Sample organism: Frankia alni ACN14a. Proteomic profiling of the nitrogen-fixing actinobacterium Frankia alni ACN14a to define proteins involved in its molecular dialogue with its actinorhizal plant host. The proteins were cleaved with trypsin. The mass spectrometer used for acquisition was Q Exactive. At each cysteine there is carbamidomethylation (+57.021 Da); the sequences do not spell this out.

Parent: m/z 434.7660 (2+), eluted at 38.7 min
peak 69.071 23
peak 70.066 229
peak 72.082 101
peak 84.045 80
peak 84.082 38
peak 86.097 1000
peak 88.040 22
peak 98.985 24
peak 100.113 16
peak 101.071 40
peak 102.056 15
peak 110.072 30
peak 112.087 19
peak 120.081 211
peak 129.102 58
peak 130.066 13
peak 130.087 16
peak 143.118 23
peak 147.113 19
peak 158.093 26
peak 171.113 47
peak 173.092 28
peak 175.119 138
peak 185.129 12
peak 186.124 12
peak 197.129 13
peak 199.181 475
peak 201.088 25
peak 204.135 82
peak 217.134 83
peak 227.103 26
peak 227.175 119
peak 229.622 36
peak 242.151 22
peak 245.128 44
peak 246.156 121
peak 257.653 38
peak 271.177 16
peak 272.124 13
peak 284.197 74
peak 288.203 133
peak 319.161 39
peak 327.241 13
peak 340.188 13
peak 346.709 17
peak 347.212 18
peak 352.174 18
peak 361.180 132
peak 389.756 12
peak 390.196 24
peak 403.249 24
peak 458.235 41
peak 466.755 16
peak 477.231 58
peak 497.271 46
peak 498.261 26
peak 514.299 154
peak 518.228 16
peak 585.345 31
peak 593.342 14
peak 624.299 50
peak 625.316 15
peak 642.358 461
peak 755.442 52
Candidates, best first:
* ILGAPELR 99%
Modifications: none | Monoisotopic mass: 867.5178 Da | Matched intensity: 66% | Bond coverage: 6 of 7 | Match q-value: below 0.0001 | Protein: Methyltransferase (FRAAL2983, Q0RLH7) | Location: 156-163 | Precursor neutral mass: 867.517 Da | Residues the ladder does not order: P5-E6
Assigned peaks: immonium P at 70.066, immonium E-H2O at 84.045, immonium L/I at 86.097, immonium E at 102.056, immonium R-NH3 at 112.087, int LG-CO at 143.118, y1-NH3 at 158.093, int LG at 171.113, y1 at 175.119, a2 at 199.181, int PE at 227.103, b2 at 227.175, int LGA at 242.151, y4 2+ at 257.653, y2-NH3 at 271.177, b3 at 284.197, y2 at 288.203, int PEL at 340.188, y4-NH3 at 497.271, y4 at 514.299, y6 at 642.358, y7 at 755.442